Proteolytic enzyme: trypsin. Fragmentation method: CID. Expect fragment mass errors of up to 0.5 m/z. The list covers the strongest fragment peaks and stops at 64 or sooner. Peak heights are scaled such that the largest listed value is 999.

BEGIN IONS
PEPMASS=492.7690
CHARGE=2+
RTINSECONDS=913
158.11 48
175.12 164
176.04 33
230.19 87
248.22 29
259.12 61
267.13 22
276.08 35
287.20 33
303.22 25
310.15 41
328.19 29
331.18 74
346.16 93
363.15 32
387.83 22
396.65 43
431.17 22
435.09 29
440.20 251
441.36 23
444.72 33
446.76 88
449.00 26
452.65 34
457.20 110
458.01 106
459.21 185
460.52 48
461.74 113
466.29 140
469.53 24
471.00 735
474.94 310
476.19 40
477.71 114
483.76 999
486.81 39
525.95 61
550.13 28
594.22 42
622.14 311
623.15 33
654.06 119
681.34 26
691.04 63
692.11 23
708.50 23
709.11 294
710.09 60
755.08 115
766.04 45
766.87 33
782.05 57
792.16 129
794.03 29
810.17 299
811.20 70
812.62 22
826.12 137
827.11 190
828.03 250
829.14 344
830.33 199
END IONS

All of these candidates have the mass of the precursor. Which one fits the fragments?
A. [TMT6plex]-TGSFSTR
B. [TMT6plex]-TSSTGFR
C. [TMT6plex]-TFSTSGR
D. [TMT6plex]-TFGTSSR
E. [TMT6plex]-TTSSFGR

(A)
Ion types: b and y; matched: 10 for A, 4 for B, 4 for C, 4 for D and 5 for E.

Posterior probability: 98%
Explained peaks:
- 483.76: precursor-H2O++
- 622.14: b4
- 474.94: b3
- 810.17: b6
- 709.11: b5
- 792.16: b6-H2O
- 654.06: y6
- 811.20: b6 M+1
- 710.09: b5 M+1
- 276.08: y2
- 623.15: b4 M+1